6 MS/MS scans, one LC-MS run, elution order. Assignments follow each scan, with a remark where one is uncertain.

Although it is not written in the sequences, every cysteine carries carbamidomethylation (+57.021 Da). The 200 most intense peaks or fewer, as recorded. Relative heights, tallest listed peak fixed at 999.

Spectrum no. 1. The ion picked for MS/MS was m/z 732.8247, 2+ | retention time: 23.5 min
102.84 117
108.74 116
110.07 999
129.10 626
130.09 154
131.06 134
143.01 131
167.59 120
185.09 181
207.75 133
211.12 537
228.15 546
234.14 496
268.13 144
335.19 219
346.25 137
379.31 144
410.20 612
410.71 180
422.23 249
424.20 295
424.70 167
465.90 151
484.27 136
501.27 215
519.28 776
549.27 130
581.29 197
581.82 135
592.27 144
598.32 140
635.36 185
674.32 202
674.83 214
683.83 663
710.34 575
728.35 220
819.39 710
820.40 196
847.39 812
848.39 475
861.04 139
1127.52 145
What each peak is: 234.14 = y2+ | 335.19 = y3+ | 422.23 = y4+ | 519.28 = y5+ | 228.15 = b2+ | 129.10 = y1-H2O+ | 130.09 = y1-NH3+ | 501.27 = y5-H2O+ | 211.12 = b2-NH3+ | 581.29 = b5-H3PO4+ | 710.34 = b6-H3PO4+ | 847.39 = b7-H3PO4+ | 424.20 = b7-H3PO4++ | 185.09 = int. PS | 110.07 = H immonium | 424.70 = b7-H3PO4++ iso1 | 848.39 = b7-H3PO4+ iso1
Rank 1: ARHFS(ph)EHPSTSK picked at isotope +1
Certainty: confident, 99%
Calculated monoisotopic mass: 1462.6354 Da; Intensity explained: 58%; Backbone bonds with an ion: 5 of 11

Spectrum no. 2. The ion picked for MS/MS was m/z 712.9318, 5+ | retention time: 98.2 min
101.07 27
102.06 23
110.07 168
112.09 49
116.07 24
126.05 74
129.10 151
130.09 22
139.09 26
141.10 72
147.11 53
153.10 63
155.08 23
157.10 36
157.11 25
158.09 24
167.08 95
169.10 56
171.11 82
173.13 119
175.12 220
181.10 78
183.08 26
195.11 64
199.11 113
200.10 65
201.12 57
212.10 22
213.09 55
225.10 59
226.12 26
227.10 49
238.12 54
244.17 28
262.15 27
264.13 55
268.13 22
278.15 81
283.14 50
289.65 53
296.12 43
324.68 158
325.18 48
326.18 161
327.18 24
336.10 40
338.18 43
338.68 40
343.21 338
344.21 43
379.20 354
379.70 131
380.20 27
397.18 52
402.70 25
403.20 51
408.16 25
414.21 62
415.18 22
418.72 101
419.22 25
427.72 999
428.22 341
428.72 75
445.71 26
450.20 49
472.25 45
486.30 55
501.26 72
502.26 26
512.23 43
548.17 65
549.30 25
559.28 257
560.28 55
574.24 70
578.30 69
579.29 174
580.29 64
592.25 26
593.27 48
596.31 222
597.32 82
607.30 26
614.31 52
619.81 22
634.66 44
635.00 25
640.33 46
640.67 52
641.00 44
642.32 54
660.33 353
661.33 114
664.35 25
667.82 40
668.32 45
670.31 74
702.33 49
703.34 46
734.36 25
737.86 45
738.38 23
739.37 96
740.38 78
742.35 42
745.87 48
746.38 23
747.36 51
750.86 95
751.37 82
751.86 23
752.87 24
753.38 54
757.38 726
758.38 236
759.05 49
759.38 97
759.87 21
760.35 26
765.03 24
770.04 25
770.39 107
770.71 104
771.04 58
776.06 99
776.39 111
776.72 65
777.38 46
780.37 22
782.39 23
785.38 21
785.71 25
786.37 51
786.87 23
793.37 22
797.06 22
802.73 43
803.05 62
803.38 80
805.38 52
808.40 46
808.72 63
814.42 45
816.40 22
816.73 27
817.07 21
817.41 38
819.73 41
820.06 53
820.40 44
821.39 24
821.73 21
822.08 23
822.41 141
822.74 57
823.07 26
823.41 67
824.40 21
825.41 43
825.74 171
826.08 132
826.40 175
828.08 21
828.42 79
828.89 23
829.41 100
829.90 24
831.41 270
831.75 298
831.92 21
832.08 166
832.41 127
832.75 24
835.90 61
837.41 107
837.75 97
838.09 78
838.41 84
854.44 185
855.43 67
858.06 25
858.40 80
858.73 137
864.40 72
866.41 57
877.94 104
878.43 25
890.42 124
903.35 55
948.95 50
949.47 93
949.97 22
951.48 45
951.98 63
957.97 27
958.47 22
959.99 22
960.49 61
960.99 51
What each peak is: 175.12 = y1+ | 343.21 = y3+ | 472.25 = y4+ | 559.28 = y5+ | 660.33 = y6+ | 757.38 = y7+ | 379.20 = y7++ | 854.44 = y8+ | 427.72 = y8++ | 414.21 = b3+ | 951.48 = b16++ | 634.66 = b16+++ | 157.11 = y1-H2O+ | 158.09 = y1-NH3+ | 326.18 = y3-NH3+ | 642.32 = y6-H2O+ | 739.37 = y7-H2O+ | 837.41 = y8-NH3+ | 418.72 = y8-H2O++ | 397.18 = b3-NH3+ | 596.31 = b5-H3PO4+ | 822.41 = b7-H3PO4+ | 903.35 = b7-NH3+ | 101.07 = a1+ | 141.10 = int. AP-CO | 169.10 = int. AP | 171.11 = int. VA | 181.10 = int. PT-H2O | 195.11 = int. PP | 199.11 = int. PT | 213.09 = int. PD | 225.10 = int. HS | 227.10 = int. PE | 415.18 = int. PTSE | 512.23 = int. PPTSE | 102.06 = E immonium | 110.07 = H immonium | 112.09 = R-NH3 immonium | 327.18 = y3-NH3+ iso1 | 344.21 = y3+ iso1 | 379.70 = y7++ iso1 | 380.20 = y7++ iso2 | 419.22 = y8-H2O++ iso1 | 428.22 = y8++ iso1 | 428.72 = y8++ iso2 | 560.28 = y5+ iso1 | 597.32 = b5-H3PO4+ iso1 | 661.33 = y6+ iso1 | 740.38 = y7-H2O+ iso1 | 758.38 = y7+ iso1 | 823.41 = b7-H3PO4+ iso1 | 838.41 = y8-NH3+ iso1 | 951.98 = b16++ iso1
Rank 1: QERLS(ph)PEVAPPAHRRPDHSGGS(ph)PSPPTSEPAR picked at isotope +1
Certainty: tentative, 50%
Competing matches: QERLS(ph)PEVAPPAHRRPDHS(ph)GGSPSPPTSEPAR picked at isotope +1 [doubtful, 20%]; QERLS(ph)PEVAPPAHRRPDHSGGSPS(ph)PPTSEPAR picked at isotope +1 [doubtful, 15%]
Same sequence; the site is what is uncertain.

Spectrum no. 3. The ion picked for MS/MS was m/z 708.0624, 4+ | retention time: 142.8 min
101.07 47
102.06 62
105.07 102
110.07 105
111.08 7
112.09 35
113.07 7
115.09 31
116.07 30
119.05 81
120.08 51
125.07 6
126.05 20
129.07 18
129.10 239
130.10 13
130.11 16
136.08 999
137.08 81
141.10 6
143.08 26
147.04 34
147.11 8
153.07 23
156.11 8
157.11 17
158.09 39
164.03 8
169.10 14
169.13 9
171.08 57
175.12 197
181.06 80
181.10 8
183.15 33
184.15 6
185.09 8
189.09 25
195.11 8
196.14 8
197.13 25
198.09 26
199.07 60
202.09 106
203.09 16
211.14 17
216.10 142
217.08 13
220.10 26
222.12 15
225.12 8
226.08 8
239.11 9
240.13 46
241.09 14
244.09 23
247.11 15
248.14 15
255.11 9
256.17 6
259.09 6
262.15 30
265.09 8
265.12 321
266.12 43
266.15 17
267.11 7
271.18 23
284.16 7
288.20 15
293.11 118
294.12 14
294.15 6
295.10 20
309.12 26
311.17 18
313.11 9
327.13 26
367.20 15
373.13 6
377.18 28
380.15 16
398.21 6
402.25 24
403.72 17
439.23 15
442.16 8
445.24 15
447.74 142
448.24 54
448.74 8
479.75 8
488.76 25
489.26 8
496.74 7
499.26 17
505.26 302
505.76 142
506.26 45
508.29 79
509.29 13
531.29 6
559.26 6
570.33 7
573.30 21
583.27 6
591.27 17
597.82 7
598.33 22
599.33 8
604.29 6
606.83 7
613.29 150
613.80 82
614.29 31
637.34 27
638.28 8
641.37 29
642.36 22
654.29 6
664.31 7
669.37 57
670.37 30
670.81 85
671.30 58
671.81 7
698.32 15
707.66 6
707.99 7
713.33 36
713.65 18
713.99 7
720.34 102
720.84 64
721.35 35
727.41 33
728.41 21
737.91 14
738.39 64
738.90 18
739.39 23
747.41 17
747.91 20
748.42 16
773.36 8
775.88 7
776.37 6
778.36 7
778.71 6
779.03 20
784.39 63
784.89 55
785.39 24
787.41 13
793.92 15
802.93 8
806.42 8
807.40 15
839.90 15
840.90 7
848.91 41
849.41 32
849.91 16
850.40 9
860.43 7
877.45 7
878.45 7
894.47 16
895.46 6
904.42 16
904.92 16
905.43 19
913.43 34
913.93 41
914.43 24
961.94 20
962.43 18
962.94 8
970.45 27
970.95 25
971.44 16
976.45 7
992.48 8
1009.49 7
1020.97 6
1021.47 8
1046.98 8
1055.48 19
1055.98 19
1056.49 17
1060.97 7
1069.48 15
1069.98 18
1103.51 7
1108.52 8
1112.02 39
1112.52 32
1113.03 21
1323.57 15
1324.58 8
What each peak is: 175.12 = y1+ | 288.20 = y2+ | 508.29 = y4+ | 637.34 = y5+ | 894.47 = y7+ | 447.74 = y7++ | 505.26 = y8++ | 613.29 = y10++ | 670.81 = y11++ | 720.34 = y12++ | 784.39 = y13++ | 848.91 = y14++ | 913.43 = y15++ | 970.45 = y16++ | 1020.97 = y17++ | 293.11 = b2+ | 380.15 = b3+ | 157.11 = y1-H2O+ | 158.09 = y1-NH3+ | 271.18 = y2-NH3+ | 877.45 = y7-NH3+ | 439.23 = y7-NH3++ | 992.48 = y8-NH3+ | 496.74 = y8-NH3++ | 604.29 = y10-H2O++ | 1323.57 = y11-NH3+ | 775.88 = y13-NH3++ | 839.90 = y14-H2O++ | 961.94 = y16-NH3++ | 1055.48 = y18-H3PO4++ | 1112.02 = y19-H3PO4++ | 265.12 = a2+ | 189.09 = int. ES-CO | 198.09 = int. SQ-H2O | 199.07 = int. ES-H2O | 216.10 = int. SQ | 217.08 = int. ES | 226.08 = int. NE-H2O | 244.09 = int. NE | 259.09 = int. EE | 373.13 = int. NEE | 101.07 = Q immonium | 102.06 = E immonium | 112.09 = R-NH3 immonium | 136.08 = Y immonium | 137.08 = Y immonium iso1 | 266.12 = a2+ iso1 | 294.12 = b2+ iso1 | 448.24 = y7++ iso1 | 448.74 = y7++ iso2 | 505.76 = y8++ iso1 | 506.26 = y8++ iso2 | 509.29 = y4+ iso1 | 613.80 = y10++ iso1 | 671.30 = y11++ iso1 | 671.81 = y11++ iso2 | 720.84 = y12++ iso1 | 721.35 = y12++ iso2 | 784.89 = y13++ iso1 | 785.39 = y13++ iso2 | 849.41 = y14++ iso1 | 849.91 = y14++ iso2 | 878.45 = y7-NH3+ iso1 | 913.93 = y15++ iso1 | 962.43 = y16-NH3++ iso1 | 962.94 = y16-NH3++ iso2 | 970.95 = y16++ iso1 | 1021.47 = y17++ iso1 | 1055.98 = y18-H3PO4++ iso1 | 1056.49 = y18-H3PO4++ iso2 | 1112.52 = y19-H3PO4++ iso1 | 1113.03 = y19-H3PO4++ iso2 | 1324.58 = y11-NH3+ iso1
Rank 1: YESQLS(ph)TNEEKVDTDDRTEGYLR picked at isotope +1
Certainty: leaning, 80%
Competing matches: YESQLST(ph)NEEKVDTDDRTEGYLR picked at isotope +1 [doubtful, 20%]
Same sequence; the site is what is uncertain.

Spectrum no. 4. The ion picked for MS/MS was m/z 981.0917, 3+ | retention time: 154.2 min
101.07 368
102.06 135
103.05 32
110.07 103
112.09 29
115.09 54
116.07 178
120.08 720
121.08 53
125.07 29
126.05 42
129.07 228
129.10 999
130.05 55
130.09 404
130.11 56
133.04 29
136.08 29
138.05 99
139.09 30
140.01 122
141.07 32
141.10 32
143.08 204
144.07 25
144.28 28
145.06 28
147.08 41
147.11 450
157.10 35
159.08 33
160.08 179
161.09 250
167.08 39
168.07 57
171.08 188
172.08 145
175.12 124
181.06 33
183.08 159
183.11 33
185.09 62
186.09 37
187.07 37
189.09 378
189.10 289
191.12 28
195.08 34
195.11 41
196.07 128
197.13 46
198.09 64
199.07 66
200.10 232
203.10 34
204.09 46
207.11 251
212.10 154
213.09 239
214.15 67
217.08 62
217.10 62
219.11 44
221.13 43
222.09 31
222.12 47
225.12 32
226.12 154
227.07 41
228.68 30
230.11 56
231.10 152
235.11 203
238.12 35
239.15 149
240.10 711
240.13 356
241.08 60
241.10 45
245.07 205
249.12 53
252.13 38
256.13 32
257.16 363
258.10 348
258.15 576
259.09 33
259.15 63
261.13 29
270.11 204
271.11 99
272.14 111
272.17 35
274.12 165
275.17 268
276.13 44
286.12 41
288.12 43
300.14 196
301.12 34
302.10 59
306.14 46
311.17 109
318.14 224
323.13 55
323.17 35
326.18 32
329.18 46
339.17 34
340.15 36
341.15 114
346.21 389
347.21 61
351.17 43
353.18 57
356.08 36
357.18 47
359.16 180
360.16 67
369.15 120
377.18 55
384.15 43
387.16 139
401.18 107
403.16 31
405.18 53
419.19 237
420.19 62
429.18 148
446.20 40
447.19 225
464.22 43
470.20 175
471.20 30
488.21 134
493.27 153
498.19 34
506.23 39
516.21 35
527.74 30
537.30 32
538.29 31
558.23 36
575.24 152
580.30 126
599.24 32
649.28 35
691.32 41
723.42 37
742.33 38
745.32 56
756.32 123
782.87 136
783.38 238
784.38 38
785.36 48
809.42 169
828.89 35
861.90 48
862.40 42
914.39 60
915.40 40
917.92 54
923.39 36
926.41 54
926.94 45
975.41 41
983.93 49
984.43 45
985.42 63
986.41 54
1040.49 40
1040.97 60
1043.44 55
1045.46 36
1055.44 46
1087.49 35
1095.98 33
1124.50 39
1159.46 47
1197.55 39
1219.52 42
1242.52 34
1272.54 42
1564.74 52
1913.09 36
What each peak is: 147.11 = y1+ | 275.17 = y2+ | 346.21 = y3+ | 493.27 = y4+ | 580.30 = y5+ | 809.42 = y7+ | 1197.55 = y11+ | 1564.74 = y14+ | 782.87 = y14++ | 861.90 = y16++ | 983.93 = y18++ | 1040.49 = y19++ | 189.09 = b2+ | 129.10 = y1-H2O+ | 130.09 = y1-NH3+ | 257.16 = y2-H2O+ | 258.15 = y2-NH3+ | 329.18 = y3-NH3+ | 917.92 = y17-NH3++ | 171.08 = b2-H2O+ | 258.10 = b3-H2O+ | 405.18 = b4-H2O+ | 506.23 = b5-H3PO4+ | 161.09 = a2+ | 238.12 = int. GTP-H2O | 256.13 = int. GTP | 270.11 = int. EGT-H2O | 288.12 = int. EGT | 302.10 = int. DEG | 306.14 = int. SFA | 357.18 = int. QLD | 464.22 = int. TQSF | 101.07 = Q immonium | 102.06 = E immonium | 112.09 = R-NH3 immonium | 120.08 = F immonium | 121.08 = F immonium iso1 | 130.11 = y1-H2O+ iso1 | 259.15 = y2-NH3+ iso1 | 347.21 = y3+ iso1 | 783.38 = y14++ iso1 | 862.40 = y16++ iso1 | 984.43 = y18++ iso1
Rank 1: TSSFT(ph)EQLDEGTPNRESGDTQSFAQK picked at isotope +1
Certainty: tentative, 40%
Competing matches: TSS(ph)FTEQLDEGTPNRESGDTQSFAQK picked at isotope +1 [tentative, 40%]; TS(ph)SFTEQLDEGTPNRESGDTQSFAQK picked at isotope +1 [doubtful, 5%]
Same sequence; the site is what is uncertain.

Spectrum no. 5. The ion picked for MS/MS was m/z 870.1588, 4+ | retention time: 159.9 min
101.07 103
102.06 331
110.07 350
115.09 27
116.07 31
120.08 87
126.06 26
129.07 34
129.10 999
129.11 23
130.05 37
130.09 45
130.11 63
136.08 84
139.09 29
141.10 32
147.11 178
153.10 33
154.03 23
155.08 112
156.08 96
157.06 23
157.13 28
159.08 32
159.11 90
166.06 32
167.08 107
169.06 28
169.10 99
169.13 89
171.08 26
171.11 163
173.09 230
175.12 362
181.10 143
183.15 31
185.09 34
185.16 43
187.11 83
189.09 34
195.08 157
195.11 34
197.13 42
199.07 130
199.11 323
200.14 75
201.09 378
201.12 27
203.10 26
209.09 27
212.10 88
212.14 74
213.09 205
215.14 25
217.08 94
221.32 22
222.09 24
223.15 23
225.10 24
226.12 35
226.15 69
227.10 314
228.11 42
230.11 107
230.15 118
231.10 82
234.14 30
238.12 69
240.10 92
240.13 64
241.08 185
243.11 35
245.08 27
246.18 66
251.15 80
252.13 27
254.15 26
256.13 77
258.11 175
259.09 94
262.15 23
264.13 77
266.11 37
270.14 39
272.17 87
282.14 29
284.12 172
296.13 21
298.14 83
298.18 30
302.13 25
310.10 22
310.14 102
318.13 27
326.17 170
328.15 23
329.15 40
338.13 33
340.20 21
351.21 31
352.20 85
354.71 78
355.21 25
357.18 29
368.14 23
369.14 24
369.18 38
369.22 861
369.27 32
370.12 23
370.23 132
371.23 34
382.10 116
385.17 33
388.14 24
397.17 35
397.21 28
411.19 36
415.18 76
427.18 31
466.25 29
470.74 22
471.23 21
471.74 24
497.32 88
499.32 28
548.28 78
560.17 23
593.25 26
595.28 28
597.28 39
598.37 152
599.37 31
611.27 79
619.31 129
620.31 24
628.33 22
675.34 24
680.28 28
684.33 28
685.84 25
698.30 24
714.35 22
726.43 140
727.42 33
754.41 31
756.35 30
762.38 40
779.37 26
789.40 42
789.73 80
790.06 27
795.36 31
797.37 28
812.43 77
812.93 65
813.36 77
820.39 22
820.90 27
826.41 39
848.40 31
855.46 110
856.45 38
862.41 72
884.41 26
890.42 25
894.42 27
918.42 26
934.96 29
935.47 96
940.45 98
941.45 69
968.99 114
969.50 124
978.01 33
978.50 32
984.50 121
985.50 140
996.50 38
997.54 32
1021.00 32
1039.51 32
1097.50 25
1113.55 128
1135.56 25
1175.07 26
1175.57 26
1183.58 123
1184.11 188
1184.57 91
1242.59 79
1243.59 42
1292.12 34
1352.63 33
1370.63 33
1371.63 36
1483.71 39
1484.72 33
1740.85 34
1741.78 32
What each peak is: 175.12 = y1+ | 272.17 = y2+ | 369.22 = y3+ | 497.32 = y4+ | 598.37 = y5+ | 726.43 = y6+ | 855.46 = y7+ | 984.50 = y8+ | 1113.55 = y9+ | 1242.59 = y10+ | 1370.63 = y11+ | 685.84 = y11++ | 1483.71 = y12+ | 1740.85 = y14+ | 934.96 = y15++ | 985.50 = y16++ | 1021.00 = y17++ | 1183.58 = y20++ | 789.40 = y20+++ | 201.09 = b2+ | 382.10 = b3+ | 352.20 = y3-NH3+ | 354.71 = y6-H2O++ | 548.28 = y9-H2O++ | 1352.63 = y11-H2O+ | 862.41 = y14-NH3++ | 1175.07 = y20-NH3++ | 284.12 = b3-H3PO4+ | 611.27 = b6-H3PO4+ | 698.30 = b7-H3PO4+ | 797.37 = b8-H3PO4+ | 884.41 = b9-H3PO4+ | 173.09 = a2+ | 310.14 = int. PTE-H2O | 318.13 = int. TES | 326.17 = int. PEV | 328.15 = int. PTE | 370.12 = int. EEE-H2O | 388.14 = int. EEE | 397.21 = int. PEVA | 415.18 = int. PTES | 101.07 = Q immonium | 102.06 = E immonium | 129.11 = R immonium | 370.23 = y3+ iso1 | 371.23 = y3+ iso2 | 599.37 = y5+ iso1 | 789.73 = y20+++ iso1 | 790.06 = y20+++ iso2 | 856.45 = y7+ iso1 | 935.47 = y15++ iso1 | 1175.57 = y20-NH3++ iso1 | 1243.59 = y10+ iso1 | 1371.63 = y11+ iso1 | 1484.72 = y12+ iso1
Rank 1: AET(ph)PTESVSEPEVATKQELQEEEEQTKPPR picked at isotope +1
Certainty: fairly confident, 90%
Calculated monoisotopic mass: 3475.5879 Da; Intensity explained: 37%; Backbone bonds with an ion: 19 of 29

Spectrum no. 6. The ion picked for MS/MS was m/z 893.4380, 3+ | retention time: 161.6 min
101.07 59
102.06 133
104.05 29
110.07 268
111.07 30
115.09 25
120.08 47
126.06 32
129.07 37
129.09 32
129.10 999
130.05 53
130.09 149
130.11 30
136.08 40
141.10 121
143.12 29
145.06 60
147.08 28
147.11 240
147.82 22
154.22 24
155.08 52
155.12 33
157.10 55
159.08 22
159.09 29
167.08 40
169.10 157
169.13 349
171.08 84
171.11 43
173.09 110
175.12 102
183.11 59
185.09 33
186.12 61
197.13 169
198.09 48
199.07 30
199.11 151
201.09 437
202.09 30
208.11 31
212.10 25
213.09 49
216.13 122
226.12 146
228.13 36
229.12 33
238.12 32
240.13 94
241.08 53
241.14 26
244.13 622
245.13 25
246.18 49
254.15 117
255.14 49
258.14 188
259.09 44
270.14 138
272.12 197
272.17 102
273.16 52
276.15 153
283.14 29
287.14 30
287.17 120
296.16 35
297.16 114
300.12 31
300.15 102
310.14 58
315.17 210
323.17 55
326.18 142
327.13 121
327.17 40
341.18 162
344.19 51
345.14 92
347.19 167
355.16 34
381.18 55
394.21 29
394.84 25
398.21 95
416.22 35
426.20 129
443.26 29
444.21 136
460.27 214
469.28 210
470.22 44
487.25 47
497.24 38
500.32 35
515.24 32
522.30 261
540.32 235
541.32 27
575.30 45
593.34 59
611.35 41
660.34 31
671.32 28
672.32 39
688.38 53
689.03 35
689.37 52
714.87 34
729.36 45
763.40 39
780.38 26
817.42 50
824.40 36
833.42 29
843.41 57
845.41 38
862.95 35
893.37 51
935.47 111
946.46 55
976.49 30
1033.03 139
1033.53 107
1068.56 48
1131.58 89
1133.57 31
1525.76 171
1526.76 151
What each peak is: 147.11 = y1+ | 276.15 = y2+ | 347.19 = y3+ | 460.27 = y4+ | 575.30 = y5+ | 688.38 = y6+ | 817.42 = y7+ | 946.46 = y8+ | 1131.58 = y10+ | 145.06 = b2+ | 244.13 = b3+ | 315.17 = b4+ | 444.21 = b5+ | 515.24 = b6+ | 129.10 = y1-H2O+ | 130.09 = y1-NH3+ | 258.14 = y2-H2O+ | 714.87 = y13-H3PO4++ | 1525.76 = y14-H3PO4+ | 763.40 = y14-H3PO4++ | 862.95 = y16-H3PO4++ | 1033.03 = y20-H3PO4++ | 1068.56 = y21-H3PO4++ | 226.12 = b3-H2O+ | 297.16 = b4-H2O+ | 426.20 = b5-H2O+ | 497.24 = b6-H2O+ | 1133.57 = b13-H2O+ | 216.13 = a3+ | 287.17 = a4+ | 487.25 = a6+ | 228.13 = int. GVA | 254.15 = int. PVG | 255.14 = int. GSK-H2O | 272.12 = int. AEA | 273.16 = int. GSK | 300.15 = int. VAE | 341.18 = int. PVGS | 344.19 = int. GSKA | 102.06 = E immonium | 130.11 = y1-H2O+ iso1 | 245.13 = b3+ iso1 | 1033.53 = y20-H3PO4++ iso1 | 1526.76 = y14-H3PO4+ iso1
Rank 1: SGVAEAPVGSKAPS(ph)IDGKEELDLAEK picked at isotope +1
Certainty: confident, 99%
Calculated monoisotopic mass: 2676.2895 Da; Intensity explained: 49%; Backbone bonds with an ion: 14 of 25

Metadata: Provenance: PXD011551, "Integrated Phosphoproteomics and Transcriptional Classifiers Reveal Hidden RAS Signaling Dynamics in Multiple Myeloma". Organism: Homo sapiens. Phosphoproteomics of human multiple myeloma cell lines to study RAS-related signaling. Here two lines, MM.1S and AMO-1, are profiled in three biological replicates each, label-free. The sample: health: multiple myeloma; strain: MM.1S; extract: phosphopeptide enrichment (Fe3+-IMAC). Proteins were proteolysed with trypsin. The instrument in this experiment was Q Exactive Plus; ions were fragmented by HCD.